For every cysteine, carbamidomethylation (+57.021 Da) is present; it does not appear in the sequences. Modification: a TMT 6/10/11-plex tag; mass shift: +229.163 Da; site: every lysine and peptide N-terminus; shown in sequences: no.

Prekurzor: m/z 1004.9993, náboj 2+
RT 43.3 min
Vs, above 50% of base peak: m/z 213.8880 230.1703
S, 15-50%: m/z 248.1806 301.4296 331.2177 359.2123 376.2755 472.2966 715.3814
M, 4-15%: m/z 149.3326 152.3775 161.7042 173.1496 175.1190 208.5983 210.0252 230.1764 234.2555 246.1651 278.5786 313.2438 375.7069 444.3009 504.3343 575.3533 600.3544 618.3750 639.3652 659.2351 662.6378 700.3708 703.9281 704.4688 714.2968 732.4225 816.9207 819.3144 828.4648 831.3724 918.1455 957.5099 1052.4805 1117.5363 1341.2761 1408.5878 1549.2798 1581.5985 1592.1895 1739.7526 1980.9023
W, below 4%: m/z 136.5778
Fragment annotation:
m/z 376.2755: y1
m/z 504.3343: y2
m/z 618.3750: y3
m/z 732.4225: y4
m/z 1052.4805: y6
m/z 359.2123: b1
m/z 472.2966: b2
m/z 600.3544: b3
m/z 715.3814: b4
m/z 828.4648: b5
m/z 957.5099: b6
m/z 1117.5363: b7
m/z 331.2177: a1
m/z 444.3009: a2
m/z 230.1703: tag ion
Peptide candidates: {"ELQDLECCNNQK": "very strong"}
Modifications: only the fixed ones
Chemical formula: C76[13C]8H139N21[15N]2O29S2
Monoisotopic mass: 2007.9760 Da
Error: +4.0 ppm
Share of listed intensity explained: 49%

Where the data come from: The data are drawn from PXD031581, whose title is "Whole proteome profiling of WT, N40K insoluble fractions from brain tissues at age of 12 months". Taxonomy: Mus musculus. The sample: run type: fraction series; material: hippocampus; time: 12 months of age; extract: RIPA-insoluble fraction (8 M urea, 2% SDS); tmt mix: wild type and N40K transgenic; fraction: 28. The digest was prepared with trypsin. For these measurements the instrument was Q Exactive HF and fragmentation was done by HCD.